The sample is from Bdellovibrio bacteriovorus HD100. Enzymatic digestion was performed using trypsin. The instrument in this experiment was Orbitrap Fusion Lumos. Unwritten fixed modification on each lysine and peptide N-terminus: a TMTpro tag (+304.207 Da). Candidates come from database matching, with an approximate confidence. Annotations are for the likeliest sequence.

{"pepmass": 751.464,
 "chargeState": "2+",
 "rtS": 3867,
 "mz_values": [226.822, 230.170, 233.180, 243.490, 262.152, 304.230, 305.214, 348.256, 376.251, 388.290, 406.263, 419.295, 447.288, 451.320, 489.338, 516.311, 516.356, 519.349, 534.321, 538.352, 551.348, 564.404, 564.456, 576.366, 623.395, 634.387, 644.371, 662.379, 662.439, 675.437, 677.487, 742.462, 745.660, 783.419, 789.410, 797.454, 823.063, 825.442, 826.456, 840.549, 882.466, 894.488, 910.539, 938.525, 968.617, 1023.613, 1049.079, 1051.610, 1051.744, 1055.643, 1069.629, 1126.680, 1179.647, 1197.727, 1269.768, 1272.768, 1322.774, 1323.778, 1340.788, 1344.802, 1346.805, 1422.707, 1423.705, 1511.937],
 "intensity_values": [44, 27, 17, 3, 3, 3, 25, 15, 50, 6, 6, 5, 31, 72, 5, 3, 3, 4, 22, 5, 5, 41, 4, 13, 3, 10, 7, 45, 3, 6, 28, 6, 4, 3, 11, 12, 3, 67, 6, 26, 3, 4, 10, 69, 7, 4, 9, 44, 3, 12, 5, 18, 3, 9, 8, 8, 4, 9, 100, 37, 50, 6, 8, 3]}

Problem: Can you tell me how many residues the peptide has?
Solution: It has 8 residues.

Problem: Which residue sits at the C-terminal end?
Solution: K = lysine.

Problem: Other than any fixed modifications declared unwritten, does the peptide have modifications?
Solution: No, there is none to report.

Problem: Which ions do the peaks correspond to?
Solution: 305.214 (whole tag) | 348.256 (a1) | 376.251 (b1) | 419.295 (a2) | 447.288 (b2) | 451.320 (y1) | 516.311 (b3-H2O) | 534.321 (b3) | 564.404 (y2) | 634.387 (a4) | 644.371 (b4-H2O) | 662.379 (b4) | 677.487 (y3) | 742.462 (precursor-H2O 2+) | 825.442 (b5) | 840.549 (y4) | 938.525 (b6) | 968.617 (y5) | 1023.613 (a7) | 1051.610 (b7) | 1055.643 (y6) | 1126.680 (y7)

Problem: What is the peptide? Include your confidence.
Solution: AASQYLLK
Estimated confidence: very strong, 99%
Other possibilities: nothing close

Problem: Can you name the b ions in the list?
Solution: b1, b2, b3, b4, b5, b6 and b7.